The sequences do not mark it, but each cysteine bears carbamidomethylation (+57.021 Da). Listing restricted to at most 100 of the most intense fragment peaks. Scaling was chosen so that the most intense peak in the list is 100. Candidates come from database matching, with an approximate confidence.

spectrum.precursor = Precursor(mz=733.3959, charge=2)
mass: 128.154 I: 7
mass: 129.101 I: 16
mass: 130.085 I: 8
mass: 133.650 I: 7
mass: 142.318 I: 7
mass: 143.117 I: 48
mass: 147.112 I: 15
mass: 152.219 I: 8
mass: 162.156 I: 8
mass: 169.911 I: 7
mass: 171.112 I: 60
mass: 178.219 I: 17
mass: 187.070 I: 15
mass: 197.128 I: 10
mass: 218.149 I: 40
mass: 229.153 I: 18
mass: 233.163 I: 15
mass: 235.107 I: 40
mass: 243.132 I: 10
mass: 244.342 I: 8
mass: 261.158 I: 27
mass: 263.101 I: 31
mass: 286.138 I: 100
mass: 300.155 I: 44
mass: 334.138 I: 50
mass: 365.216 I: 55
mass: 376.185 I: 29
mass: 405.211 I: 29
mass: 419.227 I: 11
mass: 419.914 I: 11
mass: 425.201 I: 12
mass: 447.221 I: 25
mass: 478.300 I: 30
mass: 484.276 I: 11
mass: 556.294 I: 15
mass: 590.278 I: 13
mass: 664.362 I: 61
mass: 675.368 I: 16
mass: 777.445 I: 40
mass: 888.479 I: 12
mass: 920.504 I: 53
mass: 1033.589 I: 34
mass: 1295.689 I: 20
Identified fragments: [(129.101, "y1-H2O"), (130.085, "y1-NH3"), (143.117, "a2"), (147.112, "y1"), (171.112, "b2"), (187.070, "internal-AD"), (218.149, "y2"), (233.163, "internal-FL-CO"), (235.107, "internal-DF-CO"), (243.132, "internal-EL"), (261.158, "internal-FL"), (263.101, "internal-DF"), (286.138, "b3"), (300.155, "internal-LGE"), (334.138, "internal-ADF"), (365.216, "y3"), (376.185, "internal-DFL"), (447.221, "internal-ADFL"), (478.300, "y4"), (664.362, "y6"), (777.445, "y7"), (920.504, "y8"), (1033.589, "y9"), (1295.689, "y11")]
Candidate: VADFLE[+14.0157]LGELFAK (prob. 90%)
Mods: methylation on E6; Formula: C70H108N14O20; Calculated monoisotopic mass: 1464.7864 Da; Explained intensity: 79%; Bonds covered: 10 of 12; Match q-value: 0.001; Protein: succinate dehydrogenase (Fjoh_0676, A5FM52); Protein positions: 588-600; Neutral mass: 1464.777 Da; Order not shown by the fragments: V1-A2, G8-E9

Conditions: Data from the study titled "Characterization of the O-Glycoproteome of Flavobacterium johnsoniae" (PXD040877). The sample derives from Flavobacterium johnsoniae UW101. Recorded for this sample: strain: UW101; material: soluble fraction; extract: SDS-PAGE gel bands, trypsin digest. The proteins were cleaved with trypsin. The instrument used was Orbitrap Fusion Lumos.